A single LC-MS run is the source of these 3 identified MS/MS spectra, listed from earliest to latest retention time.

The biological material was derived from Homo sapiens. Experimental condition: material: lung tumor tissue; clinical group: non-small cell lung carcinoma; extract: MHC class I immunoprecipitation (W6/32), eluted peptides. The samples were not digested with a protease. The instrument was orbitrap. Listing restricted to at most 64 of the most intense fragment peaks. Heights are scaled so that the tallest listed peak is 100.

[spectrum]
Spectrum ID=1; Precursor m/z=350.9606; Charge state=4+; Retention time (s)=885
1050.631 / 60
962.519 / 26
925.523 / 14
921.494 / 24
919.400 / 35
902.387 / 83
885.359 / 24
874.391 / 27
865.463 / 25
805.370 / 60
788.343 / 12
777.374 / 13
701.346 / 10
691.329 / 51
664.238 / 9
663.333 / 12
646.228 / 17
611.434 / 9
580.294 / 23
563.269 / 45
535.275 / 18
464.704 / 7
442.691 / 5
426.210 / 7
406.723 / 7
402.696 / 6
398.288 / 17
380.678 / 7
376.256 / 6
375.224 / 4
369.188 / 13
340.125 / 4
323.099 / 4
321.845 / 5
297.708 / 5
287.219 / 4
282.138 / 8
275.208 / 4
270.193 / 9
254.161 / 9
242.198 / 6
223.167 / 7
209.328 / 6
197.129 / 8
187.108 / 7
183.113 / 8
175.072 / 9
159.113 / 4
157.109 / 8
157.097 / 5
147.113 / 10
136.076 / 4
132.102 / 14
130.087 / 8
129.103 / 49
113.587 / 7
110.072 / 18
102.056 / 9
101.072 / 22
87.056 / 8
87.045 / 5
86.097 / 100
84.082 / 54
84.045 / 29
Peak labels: 84.045 E-H2O immonium, 84.082 K-NH3 immonium, 86.097 L/I immonium, 101.072 Q immonium, 102.056 E immonium, 129.103 y1-H2O, 130.087 y1-NH3, 147.113 y1, 242.198 a2, 270.193 b2, 275.208 y2, 376.256 y3, 398.288 b3
Proposed peptides:
1. RLKQIEEQTKK (90%)
Calculated mass: 1399.8147 Da
Species: Homo sapiens
Likely interfering peptide: RPDGHQNNL/3 at m/z 350.84, with 132.102 y1, 254.161 b2, 369.188 b3, 426.210 b4, 563.269 b5, 691.329 b6, 805.370 b7

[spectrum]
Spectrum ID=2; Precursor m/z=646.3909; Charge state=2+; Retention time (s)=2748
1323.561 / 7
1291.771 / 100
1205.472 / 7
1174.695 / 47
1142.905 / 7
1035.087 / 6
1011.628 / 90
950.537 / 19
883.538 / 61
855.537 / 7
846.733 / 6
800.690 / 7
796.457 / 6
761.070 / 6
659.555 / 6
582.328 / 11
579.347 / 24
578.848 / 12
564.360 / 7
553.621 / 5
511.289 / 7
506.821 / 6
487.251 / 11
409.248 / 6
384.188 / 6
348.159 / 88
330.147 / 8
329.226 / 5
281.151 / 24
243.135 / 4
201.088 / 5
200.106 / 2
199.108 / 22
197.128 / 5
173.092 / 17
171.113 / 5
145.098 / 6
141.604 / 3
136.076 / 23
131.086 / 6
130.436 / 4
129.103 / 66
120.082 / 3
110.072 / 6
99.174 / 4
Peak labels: 136.076 Y immonium, 281.151 y2, 409.248 y3, 578.848 b10-H2O++, 579.347 y5, 855.537 a8, 883.538 b8, 1011.628 b9, 1174.695 b10, 1291.771 precursor
Proposed peptides:
1. KVLRESGLKYV (90%)
Calculated mass: 1290.7660 Da
Species: Homo sapiens

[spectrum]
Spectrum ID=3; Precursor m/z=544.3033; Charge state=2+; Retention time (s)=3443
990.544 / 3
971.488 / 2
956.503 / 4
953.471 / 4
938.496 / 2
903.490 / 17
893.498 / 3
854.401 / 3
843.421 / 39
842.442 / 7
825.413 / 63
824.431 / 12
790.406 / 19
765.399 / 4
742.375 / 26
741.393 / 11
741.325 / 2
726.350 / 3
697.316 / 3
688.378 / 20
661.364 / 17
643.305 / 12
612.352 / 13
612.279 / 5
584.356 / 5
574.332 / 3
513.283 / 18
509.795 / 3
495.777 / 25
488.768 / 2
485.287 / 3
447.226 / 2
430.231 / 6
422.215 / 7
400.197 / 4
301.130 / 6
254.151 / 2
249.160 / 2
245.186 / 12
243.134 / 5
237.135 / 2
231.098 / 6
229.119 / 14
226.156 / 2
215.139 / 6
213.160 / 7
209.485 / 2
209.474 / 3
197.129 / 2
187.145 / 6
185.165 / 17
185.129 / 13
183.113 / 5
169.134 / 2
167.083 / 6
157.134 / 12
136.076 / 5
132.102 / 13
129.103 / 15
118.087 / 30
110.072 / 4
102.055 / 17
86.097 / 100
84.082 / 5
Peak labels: 84.082 K-NH3 immonium, 86.097 L/I immonium, 102.055 E immonium, 132.102 y1, 187.145 internal TI-CO, 197.129 internal TI-H2O, 215.139 internal TI, 226.156 b2, 245.186 y2, 422.215 b8++, 643.305 b6, 742.375 b7, 825.413 b8-H2O, 843.421 b8, 938.496 b9-H2O, 956.503 b9
Proposed peptides:
1. KPSESNVTIL (90%)
Calculated mass: 1086.5921 Da
Species: Homo sapiens